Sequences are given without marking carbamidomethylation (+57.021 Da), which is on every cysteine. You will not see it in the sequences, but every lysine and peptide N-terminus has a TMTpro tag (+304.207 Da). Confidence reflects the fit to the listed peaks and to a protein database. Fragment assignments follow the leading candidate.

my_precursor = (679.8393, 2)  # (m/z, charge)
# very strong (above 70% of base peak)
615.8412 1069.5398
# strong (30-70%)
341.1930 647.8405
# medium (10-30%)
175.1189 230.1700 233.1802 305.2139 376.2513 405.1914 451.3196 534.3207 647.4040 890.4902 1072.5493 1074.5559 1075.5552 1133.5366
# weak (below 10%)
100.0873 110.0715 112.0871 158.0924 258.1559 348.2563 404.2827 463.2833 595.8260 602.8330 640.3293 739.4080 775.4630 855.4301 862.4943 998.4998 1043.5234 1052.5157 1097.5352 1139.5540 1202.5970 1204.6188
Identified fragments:
175.1189: y1 +R
376.2513: b1 +A
463.2833: b2 +S
534.3207: b3 +A
647.4040: b4 +L
775.4630: b5 +Q
890.4902: b6 +D
158.0924: y1-NH3
258.1559: y2-CH4SO
405.1914: y3-CH4SO
348.2563: a1
862.4943: a6
647.8405: parent-CH4SO^2
112.0871: immonium R-NH3
305.2139: tag ion
Best hit: ASALQDM[Oxidation]M[Oxidation]R
Match confidence: very high
Elemental formula: C48[13C]7H96N14[15N]2O19S2
Monoisotopic mass: 1357.6655 Da
Matched intensity: 32%
Backbone bonds with an ion: 7 of 8
Protein's organism: Homo sapiens
Neutral mass: 1357.664 Da

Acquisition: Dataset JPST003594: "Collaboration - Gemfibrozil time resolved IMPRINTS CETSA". The sample analysed here came from Homo sapiens. Digestion of the proteins employed trypsin. The instrument in this experiment was Q Exactive; ions were fragmented by HCD.